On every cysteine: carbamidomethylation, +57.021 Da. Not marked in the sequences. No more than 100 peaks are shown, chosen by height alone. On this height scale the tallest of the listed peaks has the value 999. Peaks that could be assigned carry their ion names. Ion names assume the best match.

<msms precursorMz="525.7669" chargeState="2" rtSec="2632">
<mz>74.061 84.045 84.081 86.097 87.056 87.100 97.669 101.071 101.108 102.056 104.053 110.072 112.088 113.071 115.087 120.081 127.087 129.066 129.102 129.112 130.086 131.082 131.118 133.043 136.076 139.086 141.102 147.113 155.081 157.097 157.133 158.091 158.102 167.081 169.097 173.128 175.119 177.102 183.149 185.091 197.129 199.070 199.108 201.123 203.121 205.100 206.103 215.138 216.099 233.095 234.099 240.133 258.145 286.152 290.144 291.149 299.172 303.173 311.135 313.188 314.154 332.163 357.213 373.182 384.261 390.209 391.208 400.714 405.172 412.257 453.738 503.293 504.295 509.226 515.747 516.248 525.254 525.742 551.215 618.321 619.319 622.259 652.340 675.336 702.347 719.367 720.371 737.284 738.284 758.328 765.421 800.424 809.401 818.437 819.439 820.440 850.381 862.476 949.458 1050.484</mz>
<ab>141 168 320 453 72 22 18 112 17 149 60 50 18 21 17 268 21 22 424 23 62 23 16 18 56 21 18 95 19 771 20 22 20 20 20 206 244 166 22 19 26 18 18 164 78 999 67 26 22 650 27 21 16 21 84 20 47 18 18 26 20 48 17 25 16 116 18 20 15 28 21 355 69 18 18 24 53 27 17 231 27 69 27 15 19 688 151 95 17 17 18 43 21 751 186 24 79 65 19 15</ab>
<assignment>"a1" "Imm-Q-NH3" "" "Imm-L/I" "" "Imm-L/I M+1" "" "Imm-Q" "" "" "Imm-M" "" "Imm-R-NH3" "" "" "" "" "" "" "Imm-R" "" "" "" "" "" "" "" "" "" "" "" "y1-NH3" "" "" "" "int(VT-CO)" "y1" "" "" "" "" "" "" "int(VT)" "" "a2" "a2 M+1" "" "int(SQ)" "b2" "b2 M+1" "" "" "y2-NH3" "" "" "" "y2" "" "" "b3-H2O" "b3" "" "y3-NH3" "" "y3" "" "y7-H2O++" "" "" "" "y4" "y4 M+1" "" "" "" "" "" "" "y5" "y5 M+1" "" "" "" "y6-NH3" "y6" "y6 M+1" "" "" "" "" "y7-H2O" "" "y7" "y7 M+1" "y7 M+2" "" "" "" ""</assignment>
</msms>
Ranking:
#1 TMVTDLSQR | 99%
Mods: none | Elemental formula: C42H75N13O16S | Calculated monoisotopic mass: 1049.5175 Da | Precursor mass error: +1.6 ppm | Cleavages seen: 7 of 8 | Precursor neutral mass: 1049.519 Da

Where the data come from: Taxonomy: Homo sapiens. Sample conditions: material: saphenous vein tissue; clinical group: normal saphenous vein; extract: 4 M guanidine hydrochloride extract. MS2 fragmentation method: HCD.